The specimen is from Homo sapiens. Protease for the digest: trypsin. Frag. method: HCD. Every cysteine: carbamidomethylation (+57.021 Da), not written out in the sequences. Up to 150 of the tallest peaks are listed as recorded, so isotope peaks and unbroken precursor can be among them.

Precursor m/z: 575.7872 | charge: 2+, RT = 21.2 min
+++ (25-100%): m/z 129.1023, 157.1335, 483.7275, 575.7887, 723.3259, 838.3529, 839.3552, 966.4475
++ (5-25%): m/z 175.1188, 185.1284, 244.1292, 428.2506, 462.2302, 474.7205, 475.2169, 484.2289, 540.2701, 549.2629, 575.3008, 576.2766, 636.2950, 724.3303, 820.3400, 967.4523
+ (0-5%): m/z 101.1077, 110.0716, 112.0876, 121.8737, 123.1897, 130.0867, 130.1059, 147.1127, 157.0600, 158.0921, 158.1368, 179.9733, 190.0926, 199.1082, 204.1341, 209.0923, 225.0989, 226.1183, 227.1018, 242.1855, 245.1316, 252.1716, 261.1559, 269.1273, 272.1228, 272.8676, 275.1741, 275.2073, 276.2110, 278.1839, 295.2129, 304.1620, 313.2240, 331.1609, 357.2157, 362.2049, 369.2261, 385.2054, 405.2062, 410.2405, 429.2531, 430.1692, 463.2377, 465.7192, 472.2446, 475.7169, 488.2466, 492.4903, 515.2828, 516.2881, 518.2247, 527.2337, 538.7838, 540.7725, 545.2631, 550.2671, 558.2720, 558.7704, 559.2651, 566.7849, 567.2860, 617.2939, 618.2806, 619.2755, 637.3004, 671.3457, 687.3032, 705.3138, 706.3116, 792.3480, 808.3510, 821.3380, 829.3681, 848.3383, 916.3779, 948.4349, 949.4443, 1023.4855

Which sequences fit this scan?
ALKDSSSGTER
Reliability: firm, 99%

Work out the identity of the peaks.
101.1077 imm K, 112.0876 imm R-NH3, 157.1335 a2, 158.0921 y1-NH3, 158.1368 a2 isotope, 175.1188 y1, 185.1284 b2, 242.1855 int LK, 244.1292 int KD, 245.1316 int KD isotope, 295.2129 b3-H2O, 304.1620 y2, 313.2240 b3, 331.1609 int KDS, 357.2157 int LKD, 405.2062 y3, 410.2405 b4-H2O, 428.2506 b4, 429.2531 b4 isotope, 462.2302 y4, 463.2377 y4 isotope, 474.7205 y9-H2O^2+, 475.2169 y9-NH3^2+, 475.7169 y9-NH3^2+ isotope, 483.7275 y9^2+, 484.2289 y9^2+ isotope, 515.2828 b5, 516.2881 b5 isotope, 540.2701 y10^2+, 540.7725 y10^2+ isotope, 549.2629 y5, 550.2671 y5 isotope, 566.7849 parent-H2O^2+, 567.2860 parent-H2O^2+ isotope, 575.7887 parent^2+, 618.2806 y6-H2O, 636.2950 y6, 637.3004 y6 isotope, 705.3138 y7-H2O, 706.3116 y7-H2O isotope, 723.3259 y7, 724.3303 y7 isotope, 820.3400 y8-H2O, 821.3380 y8-H2O isotope, 838.3529 y8, 839.3552 y8 isotope, 948.4349 y9-H2O, 949.4443 y9-H2O isotope, 966.4475 y9, 967.4523 y9 isotope

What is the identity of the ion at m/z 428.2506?
mz=428.2506; ion=b4; description=the first 4 residues (ALKD), charge 1+